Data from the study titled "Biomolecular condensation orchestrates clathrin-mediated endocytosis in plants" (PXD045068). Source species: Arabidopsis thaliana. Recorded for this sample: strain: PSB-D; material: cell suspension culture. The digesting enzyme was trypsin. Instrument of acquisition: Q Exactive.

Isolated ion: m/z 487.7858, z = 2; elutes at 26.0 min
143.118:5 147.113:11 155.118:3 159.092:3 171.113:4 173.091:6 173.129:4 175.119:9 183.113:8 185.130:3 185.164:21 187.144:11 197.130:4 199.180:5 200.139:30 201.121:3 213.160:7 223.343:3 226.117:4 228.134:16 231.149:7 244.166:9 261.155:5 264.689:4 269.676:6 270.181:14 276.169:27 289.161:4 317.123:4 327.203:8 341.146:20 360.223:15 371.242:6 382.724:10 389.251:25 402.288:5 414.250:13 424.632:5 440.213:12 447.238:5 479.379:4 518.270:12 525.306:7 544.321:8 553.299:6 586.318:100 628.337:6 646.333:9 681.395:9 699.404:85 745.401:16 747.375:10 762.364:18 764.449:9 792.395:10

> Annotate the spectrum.
147.11 = y1 +K, 360.22 = y3 +NV, 586.32 = y5 +PE, 699.40 = y6 +L, 414.25 = y7²⁺ +K, 276.17 = b2 +FK, 389.25 = b3 +L, 681.40 = y6-H2O, 371.24 = b3-H2O, 341.15 = int PEN, 440.21 = int PENV

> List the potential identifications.
FKLPENVK
Estimated probability: 0.98
Apparently also in the isolation window: NLVQAWNK [z=2] - 228.13 = b2, 261.16 = y2, 327.20 = b3, 518.27 = y4, 646.33 = y5, 745.40 = y6